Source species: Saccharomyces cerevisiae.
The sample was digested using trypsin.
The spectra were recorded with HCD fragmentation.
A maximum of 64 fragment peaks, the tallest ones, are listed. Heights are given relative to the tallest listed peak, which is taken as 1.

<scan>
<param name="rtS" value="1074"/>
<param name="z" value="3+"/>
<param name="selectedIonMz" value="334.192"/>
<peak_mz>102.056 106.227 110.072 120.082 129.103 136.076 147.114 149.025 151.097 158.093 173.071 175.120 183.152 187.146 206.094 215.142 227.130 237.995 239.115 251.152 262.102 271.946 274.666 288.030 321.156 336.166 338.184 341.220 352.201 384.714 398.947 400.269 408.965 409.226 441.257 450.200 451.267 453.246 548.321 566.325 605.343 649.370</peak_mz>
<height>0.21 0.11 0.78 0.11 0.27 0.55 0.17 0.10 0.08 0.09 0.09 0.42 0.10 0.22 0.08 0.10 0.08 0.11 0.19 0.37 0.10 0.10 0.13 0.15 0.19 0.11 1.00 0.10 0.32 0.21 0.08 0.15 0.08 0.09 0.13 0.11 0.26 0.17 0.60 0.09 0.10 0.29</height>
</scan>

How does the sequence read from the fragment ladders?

The neutral mass of the precursor (m/z 334.192, 3+) is 999.554 Da.

Start at 19.018 (water plus a proton) and follow the y series from the C-terminus:
y1 175.120: +156.102 = R
y2 338.184: +163.064 = Y
y3 451.267: +113.083 = L/I
y4 548.321: +97.054 = P
y5 649.370: +101.049 = T
Subtracting the last y ion from MH+: 351.19 = residues left unassigned

Starting from a proton (1.007), the b series reads from the N-terminus:
b2 215.142: +214.135 = a gap consistent with L/I + T
b3 352.201: +137.059 = H
b4 453.246: +101.045 = T

From these steps alone: (214.135 Da)HTPLYR. L = Leu or Ile.

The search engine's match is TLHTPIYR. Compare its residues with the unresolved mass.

214.135 = TL (calculated 214.132)
Its calculated mass is 999.550 Da, and the precursor gives 999.554.

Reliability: 0.99
Matched peaks: y2 at 338.18; H immonium at 110.07; y4 at 548.32; Y immonium at 136.08; y1 at 175.12; LH internal at 251.15; b3 at 352.20; y5 at 649.37; y3 at 451.27; a2 at 187.15; y6-H2O^2 at 384.71; HT internal at 239.12; y2-NH3 at 321.16; b4 at 453.25; y7-H2O^2 at 441.26; y4^2 at 274.67; b2 at 215.14; y1-NH3 at 158.09; b4^2 at 227.13